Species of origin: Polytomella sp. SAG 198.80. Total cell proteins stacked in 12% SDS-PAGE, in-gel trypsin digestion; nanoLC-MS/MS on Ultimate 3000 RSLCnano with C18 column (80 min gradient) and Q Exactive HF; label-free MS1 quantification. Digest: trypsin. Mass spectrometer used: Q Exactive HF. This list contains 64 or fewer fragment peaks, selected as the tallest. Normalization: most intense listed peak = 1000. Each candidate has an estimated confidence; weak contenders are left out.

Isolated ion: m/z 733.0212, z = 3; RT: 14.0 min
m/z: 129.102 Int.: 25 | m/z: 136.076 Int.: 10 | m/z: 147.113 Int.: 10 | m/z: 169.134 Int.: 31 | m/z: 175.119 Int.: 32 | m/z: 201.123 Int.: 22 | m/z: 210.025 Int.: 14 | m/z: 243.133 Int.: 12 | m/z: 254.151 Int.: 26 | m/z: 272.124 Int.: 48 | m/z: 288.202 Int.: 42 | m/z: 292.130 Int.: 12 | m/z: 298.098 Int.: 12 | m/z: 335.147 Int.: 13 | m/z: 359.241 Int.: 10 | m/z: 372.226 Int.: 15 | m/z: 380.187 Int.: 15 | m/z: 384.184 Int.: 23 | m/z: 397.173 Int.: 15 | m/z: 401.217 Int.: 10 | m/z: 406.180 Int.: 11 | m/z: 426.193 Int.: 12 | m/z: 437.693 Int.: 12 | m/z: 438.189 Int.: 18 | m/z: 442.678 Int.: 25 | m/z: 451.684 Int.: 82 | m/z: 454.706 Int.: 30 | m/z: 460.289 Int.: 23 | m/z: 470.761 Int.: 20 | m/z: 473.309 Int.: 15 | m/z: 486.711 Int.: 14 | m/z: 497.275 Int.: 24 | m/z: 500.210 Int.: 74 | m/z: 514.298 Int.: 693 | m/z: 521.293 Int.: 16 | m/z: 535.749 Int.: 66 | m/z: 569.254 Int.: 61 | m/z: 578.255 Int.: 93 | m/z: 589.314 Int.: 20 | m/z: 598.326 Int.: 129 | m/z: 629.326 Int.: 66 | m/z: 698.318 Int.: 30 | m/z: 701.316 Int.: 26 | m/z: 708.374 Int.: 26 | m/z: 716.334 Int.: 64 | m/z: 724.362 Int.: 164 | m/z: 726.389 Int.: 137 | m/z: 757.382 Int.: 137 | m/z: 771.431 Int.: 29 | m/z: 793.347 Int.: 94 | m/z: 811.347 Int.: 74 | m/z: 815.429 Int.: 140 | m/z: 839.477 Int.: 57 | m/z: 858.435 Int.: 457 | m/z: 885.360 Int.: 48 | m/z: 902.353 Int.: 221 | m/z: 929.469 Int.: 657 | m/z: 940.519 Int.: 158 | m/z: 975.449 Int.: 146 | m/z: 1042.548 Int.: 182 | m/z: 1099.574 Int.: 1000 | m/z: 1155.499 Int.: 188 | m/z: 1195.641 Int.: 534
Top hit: KC(cam)HTNTC(cam)PVGIATQDPELR - 0.99
Molecular formula: C90H149N29O31S2
Theoretical neutral mass: 2196.0416 Da
Mass error: +0.1 ppm
Bonds covered: 12 of 18
Residues the ladder does not order: K1-H3, T4-C7, P16-E17
Ion assignments: 175.119 (y1), 243.133 (EL internal), 254.151 (PVG internal), 288.202 (y2), 298.098 (C(cam)H internal), 426.193 (b3), 442.678 (b7-H2O++), 451.684 (b7++), 497.275 (y4-NH3), 500.210 (b8++), 514.298 (y4), 569.254 (b10-H2O++), 578.255 (b10++), 629.326 (y5), 757.382 (y6), 858.435 (y7), 902.353 (b7), 929.469 (y8), 1042.548 (y9), 1099.574 (y10), 1155.499 (b10)